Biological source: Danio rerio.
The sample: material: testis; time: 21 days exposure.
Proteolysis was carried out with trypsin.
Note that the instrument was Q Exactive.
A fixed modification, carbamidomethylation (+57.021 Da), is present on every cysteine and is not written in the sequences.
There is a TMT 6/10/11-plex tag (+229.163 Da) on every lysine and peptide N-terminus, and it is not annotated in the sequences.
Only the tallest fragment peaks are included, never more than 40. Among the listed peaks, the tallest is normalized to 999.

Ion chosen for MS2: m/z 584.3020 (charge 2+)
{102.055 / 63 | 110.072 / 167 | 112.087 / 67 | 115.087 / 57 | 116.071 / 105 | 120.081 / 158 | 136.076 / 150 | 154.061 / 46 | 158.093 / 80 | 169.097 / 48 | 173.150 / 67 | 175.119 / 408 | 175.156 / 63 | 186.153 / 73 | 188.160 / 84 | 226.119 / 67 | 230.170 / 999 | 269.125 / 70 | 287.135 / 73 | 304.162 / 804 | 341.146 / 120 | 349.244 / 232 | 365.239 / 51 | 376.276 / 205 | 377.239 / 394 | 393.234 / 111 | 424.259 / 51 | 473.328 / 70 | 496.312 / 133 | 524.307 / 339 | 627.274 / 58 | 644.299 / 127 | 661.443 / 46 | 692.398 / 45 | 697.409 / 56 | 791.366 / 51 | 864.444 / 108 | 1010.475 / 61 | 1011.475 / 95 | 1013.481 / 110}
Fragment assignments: 230.17 = whole tag; 304.16 = y2; 175.12 = y1; 377.24 = b1; 524.31 = b2; 349.24 = a1; 120.08 = imm F; 496.31 = a2; 644.30 = y6; 341.15 = int. PAGD; 864.44 = b6; 158.09 = y1-NH3; 287.14 = y2-NH3; 226.12 = int. PAG; 112.09 = imm R-NH3; 102.06 = imm E; 627.27 = y6-NH3; 791.37 = y7; 169.10 = int. PA; 692.40 = b4
Interpretation: FFPAGDER
Estimated confidence: 0.99
Modified residues: only the fixed ones; Formula: C51[13C]4H79N12[15N]O15; Calculated monoisotopic mass: 1166.5923 Da; Source protein: Protein disulfide-isomerase (p4hb, A0A0R4IPV5); Precursor neutral mass: 1166.589 Da; Residues the ladder does not order: P3-A4, G5-D6